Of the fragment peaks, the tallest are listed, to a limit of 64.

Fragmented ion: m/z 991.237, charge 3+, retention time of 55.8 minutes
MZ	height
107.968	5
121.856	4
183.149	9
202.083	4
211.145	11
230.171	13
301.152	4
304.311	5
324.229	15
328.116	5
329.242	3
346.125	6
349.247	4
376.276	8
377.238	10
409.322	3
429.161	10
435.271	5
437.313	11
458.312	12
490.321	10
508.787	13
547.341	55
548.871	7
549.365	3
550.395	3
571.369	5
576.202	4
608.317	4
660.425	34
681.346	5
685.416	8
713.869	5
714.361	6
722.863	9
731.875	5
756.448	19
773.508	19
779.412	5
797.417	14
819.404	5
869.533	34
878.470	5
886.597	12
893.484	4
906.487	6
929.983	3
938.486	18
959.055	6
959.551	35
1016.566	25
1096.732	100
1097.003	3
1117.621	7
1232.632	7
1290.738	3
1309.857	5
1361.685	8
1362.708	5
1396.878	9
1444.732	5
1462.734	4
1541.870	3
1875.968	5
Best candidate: [+229.1629]-VELNALM[+15.9949]TDETISNVPILILGNK[+229.1629] - very strong, 99%
Mods: a TMT 6/10/11-plex tag on the N-terminus, oxidation on M7 and a TMT 6/10/11-plex tag on K23; Chemical formula: C126[13C]8H229N29[15N]2O41S; Monoisotopic mass: 2970.6717 Da; Explained intensity: 67%; From protein: small monomeric GTPase (Sar1a, A0A8I5ZTV6); Taxon: Rattus norvegicus; Neutral mass: 2970.689 Da
Peak annotations: 376.276: y1; 490.321: y2; 547.341: y3; 660.425: y4; 773.508: y5; 886.597: y6; 1096.732: y8; 548.871: y8²⁺; 1309.857: y10; 1396.878: y11; 329.242: b1; 571.369: b3; 685.416: b4; 756.448: b5; 869.533: b6; 1016.566: b7; 1117.621: b8; 1232.632: b9; 1361.685: b10; 1462.734: b11; 1875.968: b15; 1444.732: b11-H2O; 183.149: PI-CO internal; 202.083: SN internal; 211.145: PI internal; 301.152: SNV internal; 324.229: PIL internal; 328.116: TDE-H2O internal; 346.125: TDE internal; 437.313: PILI internal; 550.395: PILIL internal; 230.171: intact tag

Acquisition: Organism(s): Rattus norvegicus. The sample: material: adenohypophysis; multiplexed conditions: negative control and GnRH (gonadorelin) treated. Protein digestion was performed with trypsin. The measurements used Q Exactive HF as the mass spectrometer and HCD for fragmentation.